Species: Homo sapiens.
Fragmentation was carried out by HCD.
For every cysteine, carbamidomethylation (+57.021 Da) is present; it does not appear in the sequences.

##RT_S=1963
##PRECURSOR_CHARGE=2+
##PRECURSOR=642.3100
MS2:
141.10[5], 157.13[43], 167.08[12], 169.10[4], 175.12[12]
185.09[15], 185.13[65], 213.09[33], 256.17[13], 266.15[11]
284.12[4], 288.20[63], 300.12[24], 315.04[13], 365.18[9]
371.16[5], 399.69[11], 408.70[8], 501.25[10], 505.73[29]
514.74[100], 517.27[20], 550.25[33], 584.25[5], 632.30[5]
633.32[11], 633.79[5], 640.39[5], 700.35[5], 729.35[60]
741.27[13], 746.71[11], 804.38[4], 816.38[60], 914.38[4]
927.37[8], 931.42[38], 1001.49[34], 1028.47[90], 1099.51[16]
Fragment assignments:
141.10	internal AP-CO
157.13	a2
167.08	internal SP-H2O
169.10	internal AP
175.12	y1
185.09	internal SP
185.13	b2
213.09	internal PD
256.17	b3
284.12	internal APD
288.20	y2
300.12	internal PDS
365.18	y6 2+
371.16	internal APDS
399.69	y7-H2O 2+
408.70	y7 2+
505.73	y9-H2O 2+
514.74	y9 2+
517.27	y4
550.25	y10 2+
632.30	y5
633.32	p-H2O 2+
633.79	p-NH3 2+
729.35	y6
816.38	y7
914.38	y8-NH3
931.42	y8
1028.47	y9
1099.51	y10
Best candidate: ALAPDSPDNDLR - 90%
PTMs: none | Mass error: -7.7 ppm | Intensity explained: 87% | Cleavages seen: 9 of 11 | Organism: Homo sapiens | Neutral mass: 1282.605 Da | Order not shown by the fragments: A1-L2, N9-D10